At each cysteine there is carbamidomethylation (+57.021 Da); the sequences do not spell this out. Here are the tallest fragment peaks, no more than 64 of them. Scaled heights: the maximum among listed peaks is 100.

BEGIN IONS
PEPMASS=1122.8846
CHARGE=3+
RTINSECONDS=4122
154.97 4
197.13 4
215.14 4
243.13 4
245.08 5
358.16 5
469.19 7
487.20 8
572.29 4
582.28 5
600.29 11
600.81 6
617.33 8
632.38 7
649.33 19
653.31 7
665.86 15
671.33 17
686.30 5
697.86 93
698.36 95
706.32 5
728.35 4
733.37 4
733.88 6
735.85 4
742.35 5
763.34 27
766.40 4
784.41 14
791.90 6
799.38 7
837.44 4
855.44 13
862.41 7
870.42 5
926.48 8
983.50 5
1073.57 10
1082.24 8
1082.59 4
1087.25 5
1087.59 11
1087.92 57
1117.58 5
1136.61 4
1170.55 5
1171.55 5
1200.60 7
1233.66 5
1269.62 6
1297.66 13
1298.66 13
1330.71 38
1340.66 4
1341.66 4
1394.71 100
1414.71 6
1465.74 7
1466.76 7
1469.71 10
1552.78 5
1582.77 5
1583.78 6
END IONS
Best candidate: ELEDIALAADEVAELMTSAPPPQLVGPSAEM(+15.99)R - 98%
Chemical formula: C144H236N36O52S2; Calculated mass: 3365.6371 Da; Mass error: -1.5 ppm; Source protein: Condensin complex subunit dpy-26 (dpy-26, G5EGE9); Location: 710-741; Protein's organism: Caenorhabditis elegans; Neutral mass: 3365.632 Da; Order not shown by the fragments: E1-L2, E3-D4, D10-E11, M16-T17, P22-L24, P27-R32
Annotated peaks:
- y(13), 1394.71
- y(13)++ 13C, 698.36
- y(13)++, 697.86
- y(13)-CH4SO, 1330.71
- y(7), 763.34
- y(12)++, 649.33
- b(6), 671.33
- y(13)-CH4SO++, 665.86
- b(7), 784.41
- b(8), 855.44
- y(12) 13C, 1298.66
- y(12), 1297.66
- b(5), 600.29
- b(14), 1469.71
- b(4), 487.20
- b(9), 926.48
- y(12)-CH4SO++, 617.33
- int PPPQLV, 632.38
- y(11), 1200.60
- y(14) 13C, 1466.76
- y(8), 862.41
- y(14), 1465.74
- b(6)-H2O, 653.31
- b(4)-H2O, 469.19
- b(12), 1269.62
- y(11)++, 600.81
- y(14)++ 13C, 733.88
- b(15) 13C, 1583.78
- b(11) 13C, 1171.55
- y(6), 706.32
- y(12)-CH4SO, 1233.66
- int ED, 245.08
- b(11), 1170.55
- int LED, 358.16
- b(5)-H2O, 582.28
- y(15), 1552.78
- b(15), 1582.77
- a(5), 572.29
- y(11)-CH4SO, 1136.61
- b(13) 13C, 1341.66
- a(2), 215.14
- b(8)-H2O, 837.44
- b(7)-H2O, 766.40
- y(14)++, 733.37
- b(2), 243.13
- b(13), 1340.66

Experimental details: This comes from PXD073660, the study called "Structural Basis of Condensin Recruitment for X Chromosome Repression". The sample under study is from Caenorhabditis elegans. Sample details: treatment: BS3 cross-linking; dose: 0.5 mM BS3; extract: in-gel trypsin digest of cross-linked bands. Protease used: trypsin. The mass spectrometer was Orbitrap Ascend.